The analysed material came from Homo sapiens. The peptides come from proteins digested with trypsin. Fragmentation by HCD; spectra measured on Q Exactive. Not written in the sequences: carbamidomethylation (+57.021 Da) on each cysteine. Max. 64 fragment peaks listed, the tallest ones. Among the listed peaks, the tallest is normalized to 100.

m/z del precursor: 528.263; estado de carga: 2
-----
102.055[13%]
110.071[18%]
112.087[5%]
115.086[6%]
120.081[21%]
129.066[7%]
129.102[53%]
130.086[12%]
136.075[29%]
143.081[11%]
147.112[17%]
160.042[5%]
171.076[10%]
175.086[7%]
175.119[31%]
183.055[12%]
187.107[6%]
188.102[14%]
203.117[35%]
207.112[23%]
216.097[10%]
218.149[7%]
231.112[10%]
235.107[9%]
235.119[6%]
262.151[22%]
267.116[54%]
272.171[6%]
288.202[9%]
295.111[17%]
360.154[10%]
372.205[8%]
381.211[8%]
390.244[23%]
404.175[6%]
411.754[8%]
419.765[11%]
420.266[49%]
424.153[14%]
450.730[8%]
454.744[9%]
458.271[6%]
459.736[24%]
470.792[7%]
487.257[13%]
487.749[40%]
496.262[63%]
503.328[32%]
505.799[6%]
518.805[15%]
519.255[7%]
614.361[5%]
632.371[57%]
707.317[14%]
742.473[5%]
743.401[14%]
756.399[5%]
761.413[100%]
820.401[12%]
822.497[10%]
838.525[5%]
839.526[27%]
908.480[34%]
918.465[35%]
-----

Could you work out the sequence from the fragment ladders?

The 2+ precursor at m/z 528.263 corresponds to a neutral mass of 1054.511 Da.

y ladder, read from the C-terminal end, beginning with water plus a proton (19.018):
y1 175.119: +156.101 = R
y2 262.151: +87.032 = S
y3 390.244: +128.093 = K
y4 503.328: +113.084 = L/I
y5 632.371: +129.043 = E
y6 761.413: +129.042 = E
y7 908.480: +147.067 = F
From: last y ion; to: whole peptide (MH+); difference: 147.04 = M(+15.99)

Beginning at a proton (1.007), read the b ions from the N-terminus:
b2 295.111: +294.104 = maybe F + M(+15.99), or M + Y; order not shown
b3 424.153: +129.042 = E

The assignment is M(+15.99)FEELKSR, and calculation gives its mass as 1054.512 Da. Caveat: nothing in these steps tells L from I.

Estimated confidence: very strong
Fragment annotation:
102.055  imm E
112.087  imm R-17
120.081  imm F
175.119  y1
231.112  b2-64
262.151  y2
267.116  a2
295.111  b2
360.154  b3-64
372.205  y6-18^2
381.211  y6^2
390.244  y3
424.153  b3
454.744  y7^2
496.262  parent-64^2
503.328  y4
519.255  parent-18^2
614.361  y5-18
632.371  y5
743.401  y6-18
761.413  y6
908.480  y7